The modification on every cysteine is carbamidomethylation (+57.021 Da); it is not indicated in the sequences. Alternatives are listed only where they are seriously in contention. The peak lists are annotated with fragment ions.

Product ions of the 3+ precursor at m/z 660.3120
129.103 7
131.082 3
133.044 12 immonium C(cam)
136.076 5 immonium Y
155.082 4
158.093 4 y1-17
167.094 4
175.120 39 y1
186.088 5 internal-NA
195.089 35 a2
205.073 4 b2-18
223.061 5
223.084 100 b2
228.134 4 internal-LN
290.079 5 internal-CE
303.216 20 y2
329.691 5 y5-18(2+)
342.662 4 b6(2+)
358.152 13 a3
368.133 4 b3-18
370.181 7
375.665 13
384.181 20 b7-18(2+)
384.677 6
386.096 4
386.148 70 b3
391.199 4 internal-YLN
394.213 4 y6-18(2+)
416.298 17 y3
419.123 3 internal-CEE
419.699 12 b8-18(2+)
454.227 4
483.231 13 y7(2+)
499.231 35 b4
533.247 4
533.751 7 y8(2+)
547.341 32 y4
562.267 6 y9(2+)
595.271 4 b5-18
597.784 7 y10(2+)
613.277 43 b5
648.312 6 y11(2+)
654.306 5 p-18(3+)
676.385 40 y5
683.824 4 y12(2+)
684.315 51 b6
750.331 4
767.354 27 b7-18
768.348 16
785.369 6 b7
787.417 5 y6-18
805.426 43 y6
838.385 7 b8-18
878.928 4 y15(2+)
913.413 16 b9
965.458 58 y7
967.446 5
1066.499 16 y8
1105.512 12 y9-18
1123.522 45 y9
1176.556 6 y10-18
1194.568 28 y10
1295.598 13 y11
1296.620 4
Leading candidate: (+27.99)-GHYLNATAGTCEEMIKR
P(correct): 45%
Not ruled out: (+27.99)-GHYLNATAGTCEEMLKR, probability 45%
Observed mass: 1977.914 Da

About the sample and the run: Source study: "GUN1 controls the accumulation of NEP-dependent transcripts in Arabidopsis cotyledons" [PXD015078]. Material from Arabidopsis thaliana was analysed. Sample details: strain: Col-0; genotype: wild type; material: seedlings (cotyledons); treatment: none (no lincomycin); time: 6 days after sowing; extract: soluble protein fraction. The protease here was trypsin. Instrument: Q Exactive.